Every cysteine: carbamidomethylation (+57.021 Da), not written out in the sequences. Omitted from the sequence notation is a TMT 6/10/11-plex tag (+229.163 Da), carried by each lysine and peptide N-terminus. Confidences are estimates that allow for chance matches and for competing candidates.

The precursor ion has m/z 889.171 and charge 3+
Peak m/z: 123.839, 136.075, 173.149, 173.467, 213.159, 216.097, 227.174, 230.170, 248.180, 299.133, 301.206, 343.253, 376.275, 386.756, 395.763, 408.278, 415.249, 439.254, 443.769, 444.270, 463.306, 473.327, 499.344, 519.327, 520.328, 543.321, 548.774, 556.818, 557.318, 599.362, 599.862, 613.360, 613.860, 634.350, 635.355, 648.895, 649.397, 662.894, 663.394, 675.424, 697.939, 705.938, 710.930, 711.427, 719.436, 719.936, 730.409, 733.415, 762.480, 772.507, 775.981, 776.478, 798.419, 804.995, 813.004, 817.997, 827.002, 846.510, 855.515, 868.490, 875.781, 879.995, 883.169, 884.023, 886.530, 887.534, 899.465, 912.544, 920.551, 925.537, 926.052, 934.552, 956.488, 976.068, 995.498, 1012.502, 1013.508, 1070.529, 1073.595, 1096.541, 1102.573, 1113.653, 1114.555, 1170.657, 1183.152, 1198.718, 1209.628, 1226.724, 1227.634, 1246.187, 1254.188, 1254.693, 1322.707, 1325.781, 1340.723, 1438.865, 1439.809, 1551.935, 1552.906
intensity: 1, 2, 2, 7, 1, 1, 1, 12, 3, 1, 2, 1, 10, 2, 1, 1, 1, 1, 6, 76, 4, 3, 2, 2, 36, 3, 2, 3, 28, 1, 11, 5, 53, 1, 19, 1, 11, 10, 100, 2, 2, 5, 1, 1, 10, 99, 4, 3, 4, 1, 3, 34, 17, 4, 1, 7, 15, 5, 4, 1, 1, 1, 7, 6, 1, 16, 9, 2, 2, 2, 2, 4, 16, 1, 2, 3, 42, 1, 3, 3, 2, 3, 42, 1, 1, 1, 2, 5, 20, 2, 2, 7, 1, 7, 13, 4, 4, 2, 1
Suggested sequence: ANKDPELVLLTGGTYDGSK
Conf.: 99%
Modified residues: only the fixed ones | Molecular formula: C110[13C]12H200N25[15N]3O37 | Share of listed intensity explained: 82% | Bonds covered: 17 of 18 | Source protein: L-glutamate gamma-semialdehyde dehydrogenase (CTHT_0060010, G0SEX2) | Residues: 392-410 | Observed mass: 2664.491 Da | Order taken from the database: P5-E6
Interpreted peaks: 663.394 = b8^2+ | 719.936 = b9^2+ | 444.270 = b4^2+ | 613.860 = b7^2+ | 1013.508 = y8 | 1114.555 = y9 | 520.328 = y3 | 776.478 = b10^2+ | 557.318 = b6^2+ | 1227.634 = y10 | 635.355 = y4 | 798.419 = y5 | 956.488 = y7 | 887.534 = b4 | 827.002 = b11^2+ | 1340.723 = y11 | 230.170 = tag ion | 376.275 = y1 | 899.465 = y6 | 883.169 = precursor-18^3+ | 817.997 = b11-18^2+ | 1325.781 = b8 | 884.023 = b13^2+ | 846.510 = b12-18^2+ | 934.552 = b14^2+ | 855.515 = b12^2+ | 1438.865 = b9 | 463.306 = y2 | 1096.541 = y9-18 | 1073.595 = b16^2+ | 1209.628 = y10-18 | 995.498 = y8-18 | 925.537 = b14-18^2+ | 1551.935 = b10 | 301.206 = b1 | 548.774 = y9-18^2+ | 386.756 = b3^2+ | 136.075 = imm(Y) | 772.507 = b3 | 439.254 = int PELV | 711.427 = b9-17^2+ | 213.159 = int LV | 415.249 = b2 | 227.174 = int LL | 710.930 = b9-18^2+ | 216.097 = int TGG | 1322.707 = y11-18 | 1183.152 = y18^2+

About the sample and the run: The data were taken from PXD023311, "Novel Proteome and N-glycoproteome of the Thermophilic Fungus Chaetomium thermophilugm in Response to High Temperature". The sample is from Thermochaetoides thermophila. Sample conditions: strain: CGMCC 3.17990; material: mycelium; medium: CCM medium; time: 3 days growth; temperature: 30, 50 and 55 °C mixed in one TMT set; fraction: 4. The peptides come from proteins digested with trypsin. The fragmentation method was HCD, and the measurements were made on Q Exactive Plus.